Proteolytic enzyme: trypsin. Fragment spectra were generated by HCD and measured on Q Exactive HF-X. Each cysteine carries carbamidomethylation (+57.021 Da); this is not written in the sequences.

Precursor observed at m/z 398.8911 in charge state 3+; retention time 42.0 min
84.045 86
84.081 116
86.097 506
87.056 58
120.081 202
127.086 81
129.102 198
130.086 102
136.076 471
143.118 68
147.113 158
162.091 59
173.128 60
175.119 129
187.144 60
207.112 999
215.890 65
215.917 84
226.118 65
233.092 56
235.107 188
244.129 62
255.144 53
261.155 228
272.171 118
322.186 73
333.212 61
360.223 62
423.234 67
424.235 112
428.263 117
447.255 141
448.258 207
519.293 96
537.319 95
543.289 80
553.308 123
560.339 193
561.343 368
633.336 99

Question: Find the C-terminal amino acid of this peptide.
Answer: Arginine, i.e. R.

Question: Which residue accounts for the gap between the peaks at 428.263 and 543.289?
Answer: Gap 115.026: aspartate (D), residue mass 115.027.

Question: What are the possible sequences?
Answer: GLRPEVDGVPR
Probability: 99%
Not ruled out: none

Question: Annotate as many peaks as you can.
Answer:
- 175.12: y(1)
- 272.17: y(2)
- 428.26: y(4)
- 543.29: y(5)
- 553.31: b(5)
- 255.14: y(2)-NH3
- 143.12: a(2)
- 84.05: immonium E-H2O
- 86.10: immonium L/I

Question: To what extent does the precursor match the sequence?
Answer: Against the calculated m/z of 398.8912, the error is -0.2 ppm.

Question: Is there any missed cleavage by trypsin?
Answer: None present.